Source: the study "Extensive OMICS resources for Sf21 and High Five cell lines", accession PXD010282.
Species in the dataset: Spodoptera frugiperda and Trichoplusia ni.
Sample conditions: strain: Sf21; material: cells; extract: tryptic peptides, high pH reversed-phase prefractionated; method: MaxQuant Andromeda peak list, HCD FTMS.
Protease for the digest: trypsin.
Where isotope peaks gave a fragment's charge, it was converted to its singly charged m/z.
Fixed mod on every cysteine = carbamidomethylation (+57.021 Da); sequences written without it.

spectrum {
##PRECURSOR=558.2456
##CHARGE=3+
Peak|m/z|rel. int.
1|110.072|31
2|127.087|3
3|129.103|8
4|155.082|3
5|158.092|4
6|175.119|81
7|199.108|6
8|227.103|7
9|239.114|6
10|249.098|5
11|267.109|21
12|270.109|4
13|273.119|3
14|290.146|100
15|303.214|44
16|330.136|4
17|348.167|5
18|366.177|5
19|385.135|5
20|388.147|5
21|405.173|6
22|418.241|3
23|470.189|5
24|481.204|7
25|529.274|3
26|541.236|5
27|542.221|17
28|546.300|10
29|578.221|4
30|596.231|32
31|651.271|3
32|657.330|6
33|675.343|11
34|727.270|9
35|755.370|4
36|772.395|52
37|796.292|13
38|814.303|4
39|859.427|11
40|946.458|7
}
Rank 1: HEVDDMSSPEQDKR
Est. probability: 0.99
Calculated monoisotopic mass: 1671.7159 Da
Error: -0.5 ppm
Explained intensity: 71%
Bonds covered: 12 of 13
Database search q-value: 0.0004
Precursor neutral mass: 1671.715 Da
Order taken from the database: H1-E2
Peak identities: {"175.119": "y1", "772.395": "y6", "303.214": "y2", "596.231": "b5", "110.072": "imm. H", "267.109": "b2", "796.292": "b7-H2O", "675.343": "y5", "859.427": "y7", "546.300": "y4", "727.270": "b6", "481.204": "b4", "946.458": "y8", "227.103": "internal PE", "199.108": "internal PE-CO", "239.114": "a2", "657.330": "y5-H2O", "348.167": "b3-H2O", "470.189": "internal PEQD", "366.177": "b3", "249.098": "b2-H2O", "755.370": "y6-NH3", "158.092": "y1-NH3", "814.303": "b7", "578.221": "b5-H2O", "418.241": "y3", "529.274": "y4-NH3"}